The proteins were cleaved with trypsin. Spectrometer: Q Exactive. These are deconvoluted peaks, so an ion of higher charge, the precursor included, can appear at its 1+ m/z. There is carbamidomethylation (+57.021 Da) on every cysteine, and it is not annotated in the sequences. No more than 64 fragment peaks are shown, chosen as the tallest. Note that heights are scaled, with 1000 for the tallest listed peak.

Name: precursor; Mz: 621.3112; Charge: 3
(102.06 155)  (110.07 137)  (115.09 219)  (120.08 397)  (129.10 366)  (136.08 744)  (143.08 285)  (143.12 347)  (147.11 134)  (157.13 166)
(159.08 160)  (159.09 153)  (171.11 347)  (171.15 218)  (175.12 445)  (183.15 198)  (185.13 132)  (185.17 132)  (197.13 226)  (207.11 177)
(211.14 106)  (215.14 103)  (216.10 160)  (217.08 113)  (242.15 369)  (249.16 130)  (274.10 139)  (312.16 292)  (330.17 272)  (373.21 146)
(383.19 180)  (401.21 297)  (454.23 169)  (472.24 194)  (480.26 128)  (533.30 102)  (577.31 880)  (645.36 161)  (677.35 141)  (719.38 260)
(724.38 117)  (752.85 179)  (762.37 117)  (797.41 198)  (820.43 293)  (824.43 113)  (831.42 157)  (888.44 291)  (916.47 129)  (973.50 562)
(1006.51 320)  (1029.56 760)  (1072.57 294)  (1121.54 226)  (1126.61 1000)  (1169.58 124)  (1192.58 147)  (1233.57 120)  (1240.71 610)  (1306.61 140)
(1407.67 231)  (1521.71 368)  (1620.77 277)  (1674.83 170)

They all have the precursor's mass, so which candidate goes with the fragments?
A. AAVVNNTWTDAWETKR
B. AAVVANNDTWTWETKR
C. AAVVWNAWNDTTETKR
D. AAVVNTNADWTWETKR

D, that is, AAVVNTNADWTWETKR. Matched b and y fragment ions: 10 for A, 9 for B, 6 for C and 13 for D.

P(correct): 99%
Assignments: {"175.12": "y1", "533.30": "y4", "719.38": "y5", "820.43": "y6", "1006.51": "y7", "1121.54": "y8", "1192.58": "y9", "1306.61": "y10", "1407.67": "y11", "1521.71": "y12", "1620.77": "y13", "143.08": "b2", "242.15": "b3", "752.85": "y12-NH3(2+)", "115.09": "a2", "102.06": "imm(E)", "159.09": "imm(W)"}